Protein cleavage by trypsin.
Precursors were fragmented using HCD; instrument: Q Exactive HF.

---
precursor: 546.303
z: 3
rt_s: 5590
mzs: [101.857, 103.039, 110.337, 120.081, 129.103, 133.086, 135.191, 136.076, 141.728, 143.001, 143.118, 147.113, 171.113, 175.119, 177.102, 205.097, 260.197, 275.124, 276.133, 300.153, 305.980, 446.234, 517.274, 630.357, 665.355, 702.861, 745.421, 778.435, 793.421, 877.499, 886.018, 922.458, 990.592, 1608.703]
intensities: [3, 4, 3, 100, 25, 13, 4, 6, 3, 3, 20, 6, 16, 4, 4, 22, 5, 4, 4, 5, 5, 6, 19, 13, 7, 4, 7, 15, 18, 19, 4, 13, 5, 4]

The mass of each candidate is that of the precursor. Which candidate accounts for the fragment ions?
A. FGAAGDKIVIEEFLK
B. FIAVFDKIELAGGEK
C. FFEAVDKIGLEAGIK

Answer A: FGAAGDKIVIEEFLK. b and y ion matches: 9 for A, 2 for B and 3 for C.

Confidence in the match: very strong
Explained peaks: Imm-F = 120.081, y1-H2O = 129.103, y1 = 147.113, a2 = 177.102, b2 = 205.097, y2 = 260.197, b3 = 276.133, y5 = 665.355, y14++ = 745.421, y6 = 778.435, y7 = 877.499, y8 = 990.592
Probable second peptide in the scan: GIEYLAEAAR (2+, m/z 546.79): b2 = 171.113, y1 = 175.119, y4 = 446.234, y5 = 517.274, y6 = 630.357, y7 = 793.421, y8 = 922.458